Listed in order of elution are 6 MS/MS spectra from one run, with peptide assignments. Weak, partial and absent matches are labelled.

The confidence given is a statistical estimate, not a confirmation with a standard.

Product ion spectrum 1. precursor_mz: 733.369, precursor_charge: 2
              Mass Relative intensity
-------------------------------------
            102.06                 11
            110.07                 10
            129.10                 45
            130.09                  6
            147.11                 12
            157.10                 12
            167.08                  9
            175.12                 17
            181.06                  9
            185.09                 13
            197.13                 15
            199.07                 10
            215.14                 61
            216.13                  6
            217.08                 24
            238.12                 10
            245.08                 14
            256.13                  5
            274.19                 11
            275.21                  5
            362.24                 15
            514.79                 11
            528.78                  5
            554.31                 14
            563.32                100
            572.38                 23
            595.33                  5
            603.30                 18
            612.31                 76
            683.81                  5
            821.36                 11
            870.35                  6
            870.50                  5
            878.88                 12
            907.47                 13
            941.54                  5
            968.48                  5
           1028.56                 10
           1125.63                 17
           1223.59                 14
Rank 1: EIPSATQS(ph)PISKK (prob. 80%); else EIPSAT(ph)QSPISKK (prob. 20%)
Localization is not certain.
Observed mass: 1464.723 Da
Marked peaks (top candidate): 147.11 is y1 +K; 275.21 is y2 +K; 362.24 is y3 +S; 572.38 is y5 +PI; 968.48 is y8 +TQS(ph); 1223.59 is y11 +PSA; 612.31 is y11 2+; 129.10 is y1-H2O; 130.09 is y1-NH3; 870.50 is y8-H3PO4; 941.54 is y9-H3PO4; 1028.56 is y10-H3PO4; 514.79 is y10-H3PO4 2+; 1125.63 is y11-H3PO4; 563.32 is y11-H3PO4 2+; 603.30 is y11-H2O 2+; 102.06 is a1; 215.14 is a2; 157.10 is internal PS-CO; 167.08 is internal PS-H2O; 185.09 is internal PS; 216.13 is internal SK; 238.12 is internal PSA-H2O; 256.13 is internal PSA

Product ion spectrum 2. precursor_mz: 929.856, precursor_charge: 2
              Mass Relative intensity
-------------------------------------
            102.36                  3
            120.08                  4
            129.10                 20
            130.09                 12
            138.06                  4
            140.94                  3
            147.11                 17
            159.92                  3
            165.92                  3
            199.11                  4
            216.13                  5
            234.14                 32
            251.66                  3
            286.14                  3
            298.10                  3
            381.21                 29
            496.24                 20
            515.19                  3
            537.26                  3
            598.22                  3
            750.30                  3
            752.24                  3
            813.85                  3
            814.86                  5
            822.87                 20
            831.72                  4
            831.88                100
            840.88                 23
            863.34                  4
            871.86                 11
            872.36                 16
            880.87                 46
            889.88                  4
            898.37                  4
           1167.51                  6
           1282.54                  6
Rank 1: GNGS(ph)GGSRENS(ph)TVDFSK (prob. 40%); else GNGS(ph)GGSRENST(ph)VDFSK (prob. 20%); else GNGSGGS(ph)RENS(ph)TVDFSK (prob. 20%); else GNGSGGS(ph)RENST(ph)VDFSK (prob. 10%)
Localization is not certain.
Observed mass: 1857.697 Da
Marked peaks (top candidate): 147.11 is y1 +K; 234.14 is y2 +S; 381.21 is y3 +F; 496.24 is y4 +D; 129.10 is y1-H2O; 130.09 is y1-NH3; 216.13 is y2-H2O; 898.37 is b10-H3PO4; 880.87 is parent-H3PO4 2+; 120.08 is immonium F

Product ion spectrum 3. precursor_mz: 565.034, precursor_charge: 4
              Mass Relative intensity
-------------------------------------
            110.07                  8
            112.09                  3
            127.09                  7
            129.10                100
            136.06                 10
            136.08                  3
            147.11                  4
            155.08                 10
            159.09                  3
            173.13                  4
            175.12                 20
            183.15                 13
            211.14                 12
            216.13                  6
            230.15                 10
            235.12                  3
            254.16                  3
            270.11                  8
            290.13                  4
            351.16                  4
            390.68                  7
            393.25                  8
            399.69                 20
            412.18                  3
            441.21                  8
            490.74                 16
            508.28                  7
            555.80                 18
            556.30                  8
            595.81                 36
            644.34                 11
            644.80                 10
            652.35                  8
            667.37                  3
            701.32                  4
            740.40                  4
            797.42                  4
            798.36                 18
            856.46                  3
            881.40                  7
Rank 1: TKGPDAASKLPLVT(ph)PHTQC(cam)R (prob. 90%)
Formula: C93H158N29O32PS
Observed mass: 2256.107 Da
Order not shown by the fragments: T1-K2, G3-K9, P11-T14, H16-C19
Marked peaks: 175.12 is y1 +R; 701.32 is y5; 351.16 is y5 2+; 798.36 is y6 +P; 399.69 is y6 2+; 644.80 is y10 2+; 230.15 is b2 +TK; 856.46 is b9; 390.68 is y6-H2O 2+; 881.40 is y7-H3PO4; 441.21 is y7-H3PO4 2+; 490.74 is y8-H3PO4 2+; 595.81 is y10-H3PO4 2+; 652.35 is y11-H3PO4 2+; 127.09 is internal GP-CO; 155.08 is internal GP; 183.15 is internal LP-CO; 211.14 is internal LP; 216.13 is internal SK; 235.12 is internal PH; 270.11 is internal GPD; 110.07 is immonium H; 112.09 is immonium R-NH3

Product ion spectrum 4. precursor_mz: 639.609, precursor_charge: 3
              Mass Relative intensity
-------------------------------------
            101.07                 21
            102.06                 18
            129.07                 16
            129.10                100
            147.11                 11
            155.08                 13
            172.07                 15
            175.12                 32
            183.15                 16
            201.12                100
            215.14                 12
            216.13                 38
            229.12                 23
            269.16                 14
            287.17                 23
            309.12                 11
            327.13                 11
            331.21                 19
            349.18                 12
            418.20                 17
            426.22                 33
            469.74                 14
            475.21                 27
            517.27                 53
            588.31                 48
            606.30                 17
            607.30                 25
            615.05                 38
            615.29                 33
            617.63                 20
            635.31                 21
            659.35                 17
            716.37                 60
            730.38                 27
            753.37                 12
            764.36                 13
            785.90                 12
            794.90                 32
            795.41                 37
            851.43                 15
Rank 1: SKAPGS(ph)PLS(ph)SEGAAGEGVR (prob. 60%); else SKAPGS(ph)PLSS(ph)EGAAGEGVR (prob. 35%)
Localization is not certain.
Observed mass: 1915.805 Da
Marked peaks (top candidate): 175.12 is y1 +R; 331.21 is y3 +GV; 517.27 is y5 +GE; 588.31 is y6 +A; 659.35 is y7 +A; 716.37 is y8 +G; 216.13 is b2 +SK; 287.17 is b3 +A; 606.30 is y13-H3PO4 2+; 269.16 is b3-H2O; 102.06 is immonium E

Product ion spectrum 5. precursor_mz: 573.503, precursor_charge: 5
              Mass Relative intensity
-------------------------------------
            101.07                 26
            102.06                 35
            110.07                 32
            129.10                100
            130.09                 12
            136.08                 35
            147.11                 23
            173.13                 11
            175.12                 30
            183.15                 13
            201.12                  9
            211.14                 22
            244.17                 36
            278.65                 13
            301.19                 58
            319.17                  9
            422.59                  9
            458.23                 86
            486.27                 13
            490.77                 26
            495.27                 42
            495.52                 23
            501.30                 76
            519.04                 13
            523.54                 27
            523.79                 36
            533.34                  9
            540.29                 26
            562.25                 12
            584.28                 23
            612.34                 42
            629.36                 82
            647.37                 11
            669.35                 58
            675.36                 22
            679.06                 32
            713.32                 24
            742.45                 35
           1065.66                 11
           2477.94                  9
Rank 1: TRTSSS(ph)ETEEKKPEKPLILQSLGPK (prob. 20%); else TRTSS(ph)SETEEKKPEKPLILQSLGPK (prob. 20%); else TRTS(ph)SSETEEKKPEKPLILQSLGPK (prob. 15%); else T(ph)RTSSSETEEKKPEKPLILQSLGPK (prob. 15%)
Localization is not certain.
Observed mass: 2862.479 Da
Marked peaks (top candidate): 147.11 is y1 +K; 244.17 is y2 +P; 301.19 is y3 +G; 501.30 is y5 +SL; 629.36 is y6 +Q; 742.45 is y7 +L; 1065.66 is y10 +PLI; 533.34 is y10 2+; 679.06 is y18 3+; 129.10 is y1-H2O; 130.09 is y1-NH3; 101.07 is immonium Q; 102.06 is immonium E

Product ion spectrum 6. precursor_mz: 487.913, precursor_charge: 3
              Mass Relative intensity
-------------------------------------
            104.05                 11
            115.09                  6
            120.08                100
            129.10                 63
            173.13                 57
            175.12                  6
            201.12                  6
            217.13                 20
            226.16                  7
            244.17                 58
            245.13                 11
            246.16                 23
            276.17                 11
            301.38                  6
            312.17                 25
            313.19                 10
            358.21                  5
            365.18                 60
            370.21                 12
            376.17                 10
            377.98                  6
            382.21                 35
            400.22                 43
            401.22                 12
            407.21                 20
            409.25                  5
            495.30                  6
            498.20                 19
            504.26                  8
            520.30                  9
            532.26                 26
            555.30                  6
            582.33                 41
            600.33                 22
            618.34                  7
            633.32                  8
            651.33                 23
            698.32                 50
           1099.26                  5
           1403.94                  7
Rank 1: FKMPFLSISS(ph)PK (prob. 95%)
Formula: C66H105N14O19PS
Observed mass: 1460.717 Da
Order not shown by the fragments: F1-K2, S7-I8, S9-S10, P11-K12
Marked peaks: 244.17 is y2 +PK; 498.20 is y4 +SS(ph); 698.32 is y6 +SI; 276.17 is b2 +FK; 407.21 is b3 +M; 504.26 is b4 +P; 651.33 is b5 +F; 129.10 is y1-H2O; 226.16 is y2-H2O; 313.19 is y3-H3PO4; 400.22 is y4-H3PO4; 600.33 is y6-H3PO4; 633.32 is b5-H2O; 173.13 is internal LS-CO; 201.12 is internal LS; 217.13 is internal PF-CO; 245.13 is internal PF; 358.21 is internal PFL; 376.17 is internal MPF; 104.05 is immonium M; 120.08 is immonium F

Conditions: Sampled organism(s): Homo sapiens. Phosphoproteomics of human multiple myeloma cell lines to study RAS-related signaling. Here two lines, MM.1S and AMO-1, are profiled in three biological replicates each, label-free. Conditions of this sample: health: multiple myeloma; strain: AMO-1; extract: phosphopeptide enrichment (Fe3+-IMAC). Proteolysis: trypsin. Instrument: Q Exactive Plus; fragmentation: HCD.